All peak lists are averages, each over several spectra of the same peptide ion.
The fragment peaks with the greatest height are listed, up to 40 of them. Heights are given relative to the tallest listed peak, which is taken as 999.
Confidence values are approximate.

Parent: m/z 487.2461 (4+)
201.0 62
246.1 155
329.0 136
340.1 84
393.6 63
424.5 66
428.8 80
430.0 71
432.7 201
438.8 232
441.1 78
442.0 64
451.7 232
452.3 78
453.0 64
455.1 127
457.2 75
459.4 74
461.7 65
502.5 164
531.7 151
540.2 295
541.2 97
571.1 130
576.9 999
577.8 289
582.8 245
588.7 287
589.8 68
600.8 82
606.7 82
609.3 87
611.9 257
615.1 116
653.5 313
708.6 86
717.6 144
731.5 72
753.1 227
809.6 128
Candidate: LSQLAQENWIHAGHDAR
Est. probability: 99%
Other contenders: none close
Modifications: none
Monoisotopic mass: 1944.9555 Da
Backbone bonds with an ion: 10 of 16
Protein's organism: Schizosaccharomyces pombe
Residues the ladder does not order: I10-D15, A16-R17
Peak assignments: 201.0: b2; 246.1: y2; 329.0: b3; 438.8: y8(2+); 502.5: y13(3+); 531.7: y9(2+); 540.2: y14(3+); 576.9: y15-18(3+); 582.8: y15(3+); 588.7: y10(2+); 609.3: y6-17; 611.9: y16(3+); 653.5: y11(2+); 717.6: y12(2+); 753.1: y13(2+); 809.6: y14(2+)

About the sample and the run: The sample was sourced from Schizosaccharomyces pombe. For these spectra the fragmentation method was CID. Fragment m/z values are accurate only to about 0.5.